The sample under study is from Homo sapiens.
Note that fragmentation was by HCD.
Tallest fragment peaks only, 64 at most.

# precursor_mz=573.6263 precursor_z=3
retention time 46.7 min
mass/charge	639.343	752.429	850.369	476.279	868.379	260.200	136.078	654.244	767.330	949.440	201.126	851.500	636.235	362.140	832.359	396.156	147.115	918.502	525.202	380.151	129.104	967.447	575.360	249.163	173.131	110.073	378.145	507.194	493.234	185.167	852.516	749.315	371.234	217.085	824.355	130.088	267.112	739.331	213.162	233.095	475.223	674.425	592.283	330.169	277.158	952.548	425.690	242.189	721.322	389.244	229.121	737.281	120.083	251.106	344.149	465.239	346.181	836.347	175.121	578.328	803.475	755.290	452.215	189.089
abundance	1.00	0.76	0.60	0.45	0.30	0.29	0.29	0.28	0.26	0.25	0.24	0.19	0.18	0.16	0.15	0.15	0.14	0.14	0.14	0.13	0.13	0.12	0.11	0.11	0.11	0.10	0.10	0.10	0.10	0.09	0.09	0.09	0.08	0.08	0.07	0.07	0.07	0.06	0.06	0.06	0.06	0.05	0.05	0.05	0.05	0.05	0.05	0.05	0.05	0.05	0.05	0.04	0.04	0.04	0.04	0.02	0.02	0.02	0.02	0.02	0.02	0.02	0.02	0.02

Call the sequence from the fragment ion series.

The 3+ precursor at m/z 573.6263 corresponds to a neutral mass of 1717.857 Da.

The y series goes from the C-terminus, and its starting value is water plus a proton (19.018):
y1 147.115: +128.097 = K
y2 260.200: +113.085 = L/I
y3 389.244: +129.044 = E
y4 476.279: +87.035 = S
y5 639.343: +163.064 = Y
y6 752.429: +113.086 = L/I
y7 851.500: +99.071 = V
y8 952.548: +101.048 = T
Whole peptide (MH+) minus the last y ion: 766.32 = residues left unassigned

For the b series, read from the N-terminus and start from a proton (1.007):
b ion 396.156: +395.149 = residues left unassigned
b ion 525.202: +129.046 = E
b ion 654.244: +129.042 = E
b ion 767.330: +113.086 = L/I
b ion 868.379: +101.049 = T
b ion 967.447: +99.068 = V

That gives {395.149}EELTVLYSELK; these steps do not settle the rest. Mass does not tell L from I, so L stands for either.

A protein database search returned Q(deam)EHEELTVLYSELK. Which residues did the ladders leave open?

395.149 Da is Q(deam)EH, whose residues add up to 395.144.
Its calculated mass is 1717.841 Da, and the precursor gives 1717.857.

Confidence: 99%
Ions assigned:
147.115,y1
260.200,y2
389.244,y3
476.279,y4
639.343,y5
752.429,y6
851.500,y7
952.548,y8
396.156,b3
525.202,b4
654.244,b5
767.330,b6
868.379,b7
967.447,b8
129.104,y1-18
130.088,y1-17
242.189,y2-18
371.234,y3-18
378.145,b3-18
507.194,b4-18
636.235,b5-18
749.315,b6-18
850.369,b7-18
425.690,b7-18^2+
949.440,b8-18
475.223,b8-18^2+
739.331,a6
173.131,int TV-28
185.167,int VL-28
189.089,int SE-28
201.126,int TV
213.162,int VL
217.085,int SE
233.095,int YS-18
249.163,int LY-28
251.106,int YS
267.112,int EH
277.158,int LY
330.169,int SEL
362.140,int YSE-18
380.151,int YSE
493.234,int LYSE
110.073,imm. H
136.078,imm. Y